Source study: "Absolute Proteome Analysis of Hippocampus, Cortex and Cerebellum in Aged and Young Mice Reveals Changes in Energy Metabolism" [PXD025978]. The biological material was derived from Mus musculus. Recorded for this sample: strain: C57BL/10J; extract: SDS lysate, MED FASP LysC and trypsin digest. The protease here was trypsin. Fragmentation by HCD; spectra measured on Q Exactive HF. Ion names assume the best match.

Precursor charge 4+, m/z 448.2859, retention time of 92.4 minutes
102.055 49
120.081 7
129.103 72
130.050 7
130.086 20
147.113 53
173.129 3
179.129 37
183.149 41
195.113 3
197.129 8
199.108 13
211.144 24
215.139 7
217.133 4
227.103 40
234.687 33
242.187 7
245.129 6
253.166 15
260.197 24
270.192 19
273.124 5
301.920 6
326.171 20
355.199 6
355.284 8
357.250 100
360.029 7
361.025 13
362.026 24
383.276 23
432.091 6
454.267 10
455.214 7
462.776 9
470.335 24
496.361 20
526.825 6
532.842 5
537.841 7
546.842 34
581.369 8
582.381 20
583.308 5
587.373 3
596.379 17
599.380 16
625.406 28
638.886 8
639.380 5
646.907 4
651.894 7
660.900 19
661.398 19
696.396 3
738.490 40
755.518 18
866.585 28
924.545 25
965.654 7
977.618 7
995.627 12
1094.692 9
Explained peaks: 147.113 (y1 +K), 260.197 (y2 +L), 357.250 (y3 +P), 179.129 (y3++), 470.335 (y4 +L), 599.380 (y5 +E), 924.545 (y8 +PEV), 462.776 (y8++), 526.825 (y9++ +K), 270.192 (b2 +LR), 383.276 (b3 +L), 496.361 (b4 +L), 625.406 (b5 +E), 738.490 (b6 +I), 866.585 (b7 +K), 546.842 (b9++ +PE), 596.379 (b10++ +V), 660.900 (b11++ +E), 129.103 (y1-H2O), 130.086 (y1-NH3), 242.187 (y2-H2O), 581.369 (y5-H2O), 454.267 (y8-NH3++), 638.886 (y11-H2O++), 639.380 (y11-NH3++), 253.166 (b2-NH3), 537.841 (b9-H2O++), 587.373 (b10-H2O++), 651.894 (b11-H2O++), 355.284 (a3), 183.149 (int LP-CO), 199.108 (int PE-CO), 211.144 (int LP), 227.103 (int PE), 326.171 (int PEV), 355.199 (int KPE), 455.214 (int PEVE), 102.055 (imm E), 661.398 (b11++ 13C)
Matches:
1) LRLLEIKPEVELPLK (confidence 0.99)
Molecular formula: C84H148N20O22
Monoisotopic mass: 1789.1077 Da
Share of listed intensity explained: 80%
Source protein: Zinc finger protein DPF3 (Dpf3, P58269)
Neutral mass: 1789.114 Da
Residues the ladder does not order: L1-R2, P8-E9